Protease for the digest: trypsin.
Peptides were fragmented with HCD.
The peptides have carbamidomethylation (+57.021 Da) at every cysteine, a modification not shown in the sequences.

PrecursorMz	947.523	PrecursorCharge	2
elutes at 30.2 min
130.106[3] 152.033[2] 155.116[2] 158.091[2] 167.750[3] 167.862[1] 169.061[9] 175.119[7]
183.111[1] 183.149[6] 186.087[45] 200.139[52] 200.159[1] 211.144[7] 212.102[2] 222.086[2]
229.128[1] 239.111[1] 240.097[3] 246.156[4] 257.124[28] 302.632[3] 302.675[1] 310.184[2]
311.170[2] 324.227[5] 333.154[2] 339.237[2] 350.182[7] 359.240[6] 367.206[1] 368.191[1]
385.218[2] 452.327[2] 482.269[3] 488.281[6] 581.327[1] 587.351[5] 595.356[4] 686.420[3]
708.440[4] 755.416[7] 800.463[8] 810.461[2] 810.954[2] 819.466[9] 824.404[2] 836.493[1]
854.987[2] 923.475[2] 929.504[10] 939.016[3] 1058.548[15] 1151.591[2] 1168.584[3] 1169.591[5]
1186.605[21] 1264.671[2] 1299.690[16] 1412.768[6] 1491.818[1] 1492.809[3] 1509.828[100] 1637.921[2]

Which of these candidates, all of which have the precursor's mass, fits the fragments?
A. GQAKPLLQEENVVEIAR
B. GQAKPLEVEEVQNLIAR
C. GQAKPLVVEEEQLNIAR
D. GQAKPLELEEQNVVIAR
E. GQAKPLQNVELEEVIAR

A, that is, GQAKPLLQEENVVEIAR. The b and y ions that match come to 24 for A, 15 for B, 15 for C, 15 for D and 16 for E.

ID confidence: 0.99
Fragment ions:
158.09,a2
169.06,b2-17
175.12,y1
183.15,internal-PL-28
186.09,b2
200.14,internal-AK
211.14,internal-PL
229.13,a3
239.11,b3-18
240.10,b3-17
246.16,y2
257.12,b3
324.23,internal-PLL
339.24,internal-KPL
359.24,y3
367.21,b4-18
368.19,b4-17
385.22,b4
482.27,b5
488.28,y4
581.33,internal-PLLQE
587.35,y5
595.36,b6
686.42,y6
708.44,b7
755.42,y13^2
800.46,y7
810.46,y14-18^2
810.95,y14-17^2
819.47,y14^2
836.49,b8
854.99,y15^2
929.50,y8
939.02,prec-17^2
1058.55,y9
1186.61,y10
1299.69,y11
1412.77,y12
1491.82,y13-18
1492.81,y13-17
1509.83,y13
1637.92,y14